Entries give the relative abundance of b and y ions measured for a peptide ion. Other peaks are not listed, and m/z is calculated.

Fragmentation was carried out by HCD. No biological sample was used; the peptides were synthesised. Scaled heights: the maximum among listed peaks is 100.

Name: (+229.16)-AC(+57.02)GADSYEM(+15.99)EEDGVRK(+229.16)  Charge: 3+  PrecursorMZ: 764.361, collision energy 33
1) 301.2073 ... 9 [b1+]
2) 344.7370 ... 100 [y4++]
3) 376.2757 ... 9 [y1+]
4) 402.2505 ... 14 [y5++]
5) 461.2380 ... 5 [b2+]
6) 466.7718 ... 14 [y6++]
7) 688.4667 ... 9 [y4+]
8) 704.3235 ... 27 [b5+]
9) 791.3555 ... 14 [b6+]
10) 794.3798 ... 5 [y11++]
11) 954.4188 ... 5 [b7+]
12) 1083.4614 ... 14 [b8+]

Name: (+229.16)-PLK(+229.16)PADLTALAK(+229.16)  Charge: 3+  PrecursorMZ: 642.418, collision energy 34
1) 376.2757 ... 16 [y1+]
2) 399.2861 ... 33 [b3++]
3) 440.3070 ... 4 [b2+]
4) 447.3128 ... 22 [y2+]
5) 483.3311 ... 6 [b5++]
6) 540.8445 ... 100 [b6++]
7) 560.3969 ... 13 [y3+]
8) 597.3865 ... 18 [b7++]
9) 631.4340 ... 16 [y4+]
10) 647.9104 ... 24 [b8++]
11) 683.4290 ... 24 [b9++]
12) 732.4817 ... 9 [y5+]
13) 739.9709 ... 12 [b10++]
14) 743.4739 ... 4 [y10++]
15) 775.4895 ... 5 [b11++]
16) 797.5649 ... 2 [b3+]
17) 800.0159 ... 1 [y11++]
18) 845.5658 ... 20 [y6+]
19) 960.5927 ... 2 [y7+]
20) 1128.6826 ... 8 [y9+]

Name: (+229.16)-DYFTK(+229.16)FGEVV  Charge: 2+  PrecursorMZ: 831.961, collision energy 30
1) 345.1971 ... 23 [b1+]
2) 508.2605 ... 8 [b2+]
3) 557.3209 ... 16 [b5++]
4) 630.8551 ... 21 [b6++]
5) 655.3289 ... 5 [b3+]
6) 659.3658 ... 13 [b7++]
7) 659.8658 ... 6 [y9++]
8) 723.8871 ... 100 [b8++]
9) 756.3766 ... 4 [b4+]
10) 773.4213 ... 76 [b9++]
11) 907.5450 ... 4 [y6+]
12) 1008.5927 ... 6 [y7+]
13) 1155.6611 ... 5 [y8+]
14) 1318.7245 ... 11 [y9+]

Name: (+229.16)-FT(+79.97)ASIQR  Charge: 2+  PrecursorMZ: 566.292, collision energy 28
1) 175.1190 ... 39 [y1+]
2) 303.1775 ... 12 [y2+]
3) 377.2386 ... 13 [b1+]
4) 416.2616 ... 10 [y3+]
5) 503.2936 ... 18 [y4+]
6) 558.2526 ... 33 [b2+]
7) 574.3307 ... 100 [y5+]
8) 629.2897 ... 4 [b3+]
9) 716.3218 ... 6 [b4+]
10) 829.4058 ... 4 [b5+]
11) 957.4644 ... 9 [b6+]

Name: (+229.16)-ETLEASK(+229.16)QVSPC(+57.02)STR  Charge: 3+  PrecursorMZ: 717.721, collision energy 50
1) 175.1190 ... 91 [y1+]
2) 276.1666 ... 16 [y2+]
3) 359.2128 ... 100 [b1+]
4) 363.1987 ... 16 [y3+]
5) 460.2605 ... 91 [b2+]
6) 523.2293 ... 5 [y4+]
7) 573.3445 ... 69 [b3+]
8) 609.3607 ... 22 [b7++]
9) 620.2820 ... 37 [y5+]
10) 673.3900 ... 20 [b8++]
11) 702.3871 ... 86 [b4+]
12) 707.3141 ... 25 [y6+]
13) 773.4243 ... 45 [b5+]
14) 806.3825 ... 17 [y7+]
15) 860.4563 ... 20 [b6+]
16) 934.4411 ... 12 [y8+]
17) 1291.6990 ... 3 [y9+]

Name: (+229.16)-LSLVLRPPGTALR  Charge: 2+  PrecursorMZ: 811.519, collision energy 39
1) 175.1190 ... 99 [y1+]
2) 288.2030 ... 6 [y2+]
3) 343.2543 ... 46 [b1+]
4) 359.2401 ... 7 [y3+]
5) 430.2863 ... 38 [b2+]
6) 456.3156 ... 3 [b6++]
7) 460.2878 ... 3 [y4+]
8) 490.8036 ... 7 [y9++]
9) 540.3378 ... 4 [y10++]
10) 543.3704 ... 47 [b3+]
11) 596.8799 ... 5 [y11++]
12) 614.3621 ... 5 [y6+]
13) 640.3959 ... 6 [y12++]
14) 642.4388 ... 56 [b4+]
15) 667.9215 ... 12 [b11++]
16) 711.4148 ... 100 [y7+]
17) 724.4636 ... 18 [b12++]
18) 755.5228 ... 26 [b5+]
19) 911.6240 ... 33 [b6+]
20) 980.6000 ... 3 [y9+]
21) 1079.6683 ... 4 [y10+]
22) 1279.7844 ... 4 [y12+]
23) 1334.8357 ... 7 [b11+]
24) 1447.9198 ... 27 [b12+]

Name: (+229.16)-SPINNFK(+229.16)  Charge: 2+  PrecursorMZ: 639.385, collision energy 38
1) 317.2022 ... 100 [b1+]
2) 376.2757 ... 50 [y1+]
3) 414.2550 ... 4 [b2+]
4) 481.2870 ... 7 [y6++]
5) 523.3442 ... 26 [y2+]
6) 527.3391 ... 18 [b3+]
7) 637.3871 ... 26 [y3+]
8) 641.3820 ... 15 [b4+]
9) 751.4300 ... 46 [y4+]
10) 755.4249 ... 17 [b5+]
11) 864.5141 ... 8 [y5+]
12) 902.4933 ... 6 [b6+]
13) 961.5668 ... 56 [y6+]

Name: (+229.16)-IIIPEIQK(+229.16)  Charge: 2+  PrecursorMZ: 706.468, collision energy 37
1) 343.2543 ... 60 [b1+]
2) 376.2757 ... 20 [y1+]
3) 422.2605 ... 3 [y5++]
4) 456.3383 ... 81 [b2+]
5) 504.3343 ... 18 [y2+]
6) 569.4224 ... 52 [b3+]
7) 617.4184 ... 17 [y3+]
8) 746.4610 ... 5 [y4+]
9) 795.5178 ... 8 [b5+]
10) 843.5137 ... 100 [y5+]
11) 908.6018 ... 4 [b6+]
12) 956.5978 ... 18 [y6+]
13) 1036.6604 ... 2 [b7+]
14) 1069.6819 ... 15 [y7+]

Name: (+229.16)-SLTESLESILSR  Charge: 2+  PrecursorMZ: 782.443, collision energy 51
1) 175.1190 ... 91 [y1+]
2) 262.1510 ... 23 [y2+]
3) 317.2022 ... 100 [b1+]
4) 375.2350 ... 13 [y3+]
5) 430.2863 ... 51 [b2+]
6) 488.3191 ... 8 [y4+]
7) 531.3340 ... 44 [b3+]
8) 575.3511 ... 20 [y5+]
9) 660.3766 ... 77 [b4+]
10) 704.3937 ... 4 [y6+]
11) 747.4086 ... 80 [b5+]
12) 817.4778 ... 2 [y7+]
13) 860.4927 ... 16 [b6+]
14) 904.5098 ... 6 [y8+]
15) 989.5353 ... 15 [b7+]
16) 1033.5524 ... 2 [y9+]
17) 1076.5673 ... 3 [b8+]
18) 1134.6001 ... 1 [y10+]

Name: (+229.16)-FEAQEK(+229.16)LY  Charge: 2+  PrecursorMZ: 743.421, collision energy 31
1) 377.2386 ... 42 [b1+]
2) 506.2812 ... 61 [b2+]
3) 577.3184 ... 28 [b3+]
4) 596.3423 ... 89 [b6++]
5) 652.4232 ... 43 [y3+]
6) 652.8843 ... 100 [b7++]
7) 705.3769 ... 34 [b4+]
8) 781.4657 ... 28 [y4+]
9) 834.4195 ... 53 [b5+]
10) 909.5243 ... 20 [y5+]
11) 980.5614 ... 61 [y6+]
12) 1109.6040 ... 46 [y7+]